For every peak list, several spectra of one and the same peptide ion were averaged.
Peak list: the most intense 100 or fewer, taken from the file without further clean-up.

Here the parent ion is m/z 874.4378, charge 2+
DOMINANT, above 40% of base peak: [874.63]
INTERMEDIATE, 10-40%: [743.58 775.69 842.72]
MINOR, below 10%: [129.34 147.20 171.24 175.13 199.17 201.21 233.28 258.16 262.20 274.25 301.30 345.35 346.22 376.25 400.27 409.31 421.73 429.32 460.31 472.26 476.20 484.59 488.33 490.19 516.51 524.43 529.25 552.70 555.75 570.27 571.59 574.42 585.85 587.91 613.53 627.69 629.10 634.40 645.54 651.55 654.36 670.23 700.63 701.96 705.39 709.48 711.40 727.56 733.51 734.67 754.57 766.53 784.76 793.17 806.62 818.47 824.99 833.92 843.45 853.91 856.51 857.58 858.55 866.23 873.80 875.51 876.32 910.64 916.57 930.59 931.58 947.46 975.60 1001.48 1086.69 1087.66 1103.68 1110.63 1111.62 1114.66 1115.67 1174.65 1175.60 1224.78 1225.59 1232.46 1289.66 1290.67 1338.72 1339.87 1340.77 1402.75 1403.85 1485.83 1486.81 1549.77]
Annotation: 147.20 y1, 262.20 y2, 409.31 y3, 634.40 y5, 818.47 y7, 1103.68 y9, 552.70 y9++, 1174.65 y10, 587.91 y10++, 1289.66 y11, 1402.75 y12, 701.96 y12++, 1549.77 y13, 775.69 y13++, 824.99 y14++, 199.17 b2, 346.22 b3, 574.42 b5, 930.59 b8, 1114.66 b10, 1339.87 b12, 1486.81 b13, 171.24 a2, 931.58 b8 13C, 1115.67 b10 13C, 1175.60 y10 13C, 1290.67 y11 13C, 1340.77 b12 13C, 1403.85 y12 13C
Ranking:
1. VVFLDAERPSPQM[Oxidation]DK - 99%
Molecular formula: C76H122N20O25S
Order not fixed by the main ion series: E7-R8, P9-S10, P11-Q12

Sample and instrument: Sampled organism(s): Zea mays. Precursors were fragmented using HCD. MS2 resolution: low (0.5 m/z tolerance).